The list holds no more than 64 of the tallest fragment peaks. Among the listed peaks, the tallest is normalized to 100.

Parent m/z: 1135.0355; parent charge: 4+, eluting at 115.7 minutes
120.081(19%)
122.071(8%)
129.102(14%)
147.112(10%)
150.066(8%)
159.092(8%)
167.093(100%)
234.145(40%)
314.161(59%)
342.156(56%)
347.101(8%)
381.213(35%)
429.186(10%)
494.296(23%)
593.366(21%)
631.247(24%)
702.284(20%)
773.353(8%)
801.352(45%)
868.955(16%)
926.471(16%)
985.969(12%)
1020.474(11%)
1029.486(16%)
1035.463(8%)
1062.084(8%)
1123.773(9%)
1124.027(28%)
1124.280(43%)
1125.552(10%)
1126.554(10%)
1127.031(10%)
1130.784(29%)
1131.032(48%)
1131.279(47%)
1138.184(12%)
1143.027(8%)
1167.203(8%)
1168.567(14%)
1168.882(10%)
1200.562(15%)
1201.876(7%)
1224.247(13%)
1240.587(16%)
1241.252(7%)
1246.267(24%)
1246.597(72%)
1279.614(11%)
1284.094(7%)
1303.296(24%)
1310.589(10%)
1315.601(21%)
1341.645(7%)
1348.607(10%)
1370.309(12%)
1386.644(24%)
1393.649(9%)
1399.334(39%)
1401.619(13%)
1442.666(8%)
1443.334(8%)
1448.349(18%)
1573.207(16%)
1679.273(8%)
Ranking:
1. H[Carbamidomethyl]FSSDAVPHPRFYC[Carbamidomethyl]VLSPEASEDDLNRLDSVAC[Carbamidomethyl]DVLFSK	70%
2. [Carbamidomethyl]-HFSSDAVPHPRFYC[Carbamidomethyl]VLSPEASEDDLNRLDSVAC[Carbamidomethyl]DVLFSK	15%
3. none of these	15%
The peaks do not settle the modification site.
Fragment ions (best match): 147.11 (y1); 234.15 (y2); 381.21 (y3); 494.30 (y4); 593.37 (y5); 1125.55 (y10); 1240.59 (y11); 868.96 (y15 2+); 926.47 (y16 2+); 1284.09 (y23 2+); 1246.27 (y32 3+); 1370.31 (y36 3+); 1399.33 (y37 3+); 1448.35 (y38 3+); 342.16 (b2); 429.19 (b3); 631.25 (b5); 702.28 (b6); 801.35 (b7); 1035.46 (b9); 985.97 (b16 2+); 1029.49 (b17 2+); 1138.18 (b29 3+); 1167.20 (b30 3+); 1315.60 (b34 3+); 1348.61 (b35 3+); 129.10 (y1-H2O); 1020.47 (b17-H2O 2+); 167.09 (a1); 314.16 (a2); 773.35 (a7); 1130.78 (precursor-NH3 4+); 347.10 (internal-AC[Carbamidomethyl]D); 120.08 (imm(F)); 1126.55 (y10 13C); 1131.03 (precursor-NH3 4+ 13C); 1131.28 (precursor-NH3 4+ 13C2); 1246.60 (y32 3+ 13C)

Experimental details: Cleaved with trypsin. Data were collected with HCD fragmentation on Orbitrap Exploris 480.